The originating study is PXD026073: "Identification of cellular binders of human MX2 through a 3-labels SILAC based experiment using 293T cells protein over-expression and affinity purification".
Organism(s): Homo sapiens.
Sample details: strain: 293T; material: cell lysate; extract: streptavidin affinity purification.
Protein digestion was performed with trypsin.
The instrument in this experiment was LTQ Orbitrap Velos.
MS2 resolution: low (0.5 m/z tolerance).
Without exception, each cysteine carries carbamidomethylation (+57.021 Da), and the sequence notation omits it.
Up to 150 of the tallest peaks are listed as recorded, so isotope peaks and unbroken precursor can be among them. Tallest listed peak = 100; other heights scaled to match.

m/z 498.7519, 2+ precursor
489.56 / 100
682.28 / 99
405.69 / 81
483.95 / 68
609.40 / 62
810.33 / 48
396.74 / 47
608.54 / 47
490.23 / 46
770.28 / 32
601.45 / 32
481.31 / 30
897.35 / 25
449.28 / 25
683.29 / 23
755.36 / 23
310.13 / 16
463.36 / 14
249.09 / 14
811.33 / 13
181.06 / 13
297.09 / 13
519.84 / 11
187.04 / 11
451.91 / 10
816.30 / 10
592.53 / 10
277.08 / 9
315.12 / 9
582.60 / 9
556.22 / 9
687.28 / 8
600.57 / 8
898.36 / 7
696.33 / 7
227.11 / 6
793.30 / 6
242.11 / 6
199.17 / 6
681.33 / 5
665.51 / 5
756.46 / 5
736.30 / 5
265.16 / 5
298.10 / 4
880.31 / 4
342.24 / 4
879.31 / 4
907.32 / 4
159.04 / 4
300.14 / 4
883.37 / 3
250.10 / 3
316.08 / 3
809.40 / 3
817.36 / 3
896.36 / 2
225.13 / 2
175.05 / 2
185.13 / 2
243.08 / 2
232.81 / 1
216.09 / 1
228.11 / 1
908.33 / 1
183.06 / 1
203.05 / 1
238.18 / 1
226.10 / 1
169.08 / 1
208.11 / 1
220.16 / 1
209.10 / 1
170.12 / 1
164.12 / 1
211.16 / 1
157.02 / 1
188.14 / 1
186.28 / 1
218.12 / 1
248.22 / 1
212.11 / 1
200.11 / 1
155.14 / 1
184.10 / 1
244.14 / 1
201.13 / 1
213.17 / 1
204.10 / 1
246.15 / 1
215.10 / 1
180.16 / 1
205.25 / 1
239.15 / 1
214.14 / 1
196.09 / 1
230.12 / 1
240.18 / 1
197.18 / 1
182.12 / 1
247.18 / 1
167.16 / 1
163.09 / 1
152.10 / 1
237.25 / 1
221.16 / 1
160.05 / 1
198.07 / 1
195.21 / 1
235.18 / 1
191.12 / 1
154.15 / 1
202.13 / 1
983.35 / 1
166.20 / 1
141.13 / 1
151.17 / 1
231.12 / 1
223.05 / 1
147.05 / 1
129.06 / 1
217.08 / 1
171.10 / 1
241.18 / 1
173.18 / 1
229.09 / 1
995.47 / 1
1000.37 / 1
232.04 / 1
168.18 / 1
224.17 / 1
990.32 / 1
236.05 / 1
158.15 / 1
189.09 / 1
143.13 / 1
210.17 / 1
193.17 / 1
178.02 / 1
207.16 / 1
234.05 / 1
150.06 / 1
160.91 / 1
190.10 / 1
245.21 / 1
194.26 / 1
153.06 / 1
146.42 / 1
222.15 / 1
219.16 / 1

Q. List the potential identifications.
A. VSQWWER(+6)
Match confidence: 0.98
Runners-up: nothing close

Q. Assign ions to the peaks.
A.
489.56,parent-18^2
682.28,y4
405.69,y5^2
810.33,y5
897.35,y6
449.28,y6^2
683.29,y4+i
310.13,y2
811.33,y5+i
181.06,y1
297.09,b3-18
187.04,b2
816.30,b6
315.12,b3
687.28,b5
898.36,y6+i
793.30,y5-17
880.31,y6-17
879.31,y6-18
817.36,b6+i

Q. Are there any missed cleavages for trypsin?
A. Zero.

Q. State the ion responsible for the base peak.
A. Ion parent-18^2 is the peak at m/z 489.56: the whole peptide after loss of water.